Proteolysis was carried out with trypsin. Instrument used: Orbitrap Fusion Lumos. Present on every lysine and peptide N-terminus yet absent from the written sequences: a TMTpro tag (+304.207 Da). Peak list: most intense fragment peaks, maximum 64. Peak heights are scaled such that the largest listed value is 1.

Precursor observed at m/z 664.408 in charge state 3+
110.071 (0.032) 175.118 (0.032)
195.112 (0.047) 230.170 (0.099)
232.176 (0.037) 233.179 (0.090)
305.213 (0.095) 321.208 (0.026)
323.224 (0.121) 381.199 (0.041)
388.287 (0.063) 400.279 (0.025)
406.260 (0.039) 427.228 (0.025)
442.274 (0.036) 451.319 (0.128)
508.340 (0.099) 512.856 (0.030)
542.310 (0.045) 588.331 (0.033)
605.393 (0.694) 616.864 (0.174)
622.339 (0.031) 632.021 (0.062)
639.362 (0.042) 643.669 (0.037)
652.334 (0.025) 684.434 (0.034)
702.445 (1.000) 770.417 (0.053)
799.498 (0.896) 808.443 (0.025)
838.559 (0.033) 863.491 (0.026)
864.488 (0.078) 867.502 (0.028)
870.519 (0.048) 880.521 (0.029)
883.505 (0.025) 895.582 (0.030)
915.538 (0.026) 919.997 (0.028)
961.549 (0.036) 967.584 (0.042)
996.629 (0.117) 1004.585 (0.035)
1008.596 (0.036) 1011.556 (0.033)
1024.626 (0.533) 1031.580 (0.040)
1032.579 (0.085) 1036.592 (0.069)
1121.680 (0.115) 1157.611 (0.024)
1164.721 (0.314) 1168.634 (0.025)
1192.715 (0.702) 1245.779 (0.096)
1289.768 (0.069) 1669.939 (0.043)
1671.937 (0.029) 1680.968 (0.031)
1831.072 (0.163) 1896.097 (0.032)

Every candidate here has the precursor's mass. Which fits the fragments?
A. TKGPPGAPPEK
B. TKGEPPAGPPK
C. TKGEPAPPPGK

Option C. Matched b and y ions per candidate: 4 for A, 9 for B and 13 for C.

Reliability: 0.99
Marked peaks:
195.112  PP internal
305.213  intact tag
406.260  b1
451.319  y1
508.340  y2
605.393  y3
684.434  y4-H2O
702.445  y4
799.498  y5
838.559  b2
895.582  b3
967.584  y7
996.629  a4
1024.626  b4
1121.680  b5
1164.721  a6
1192.715  b6
1289.768  b7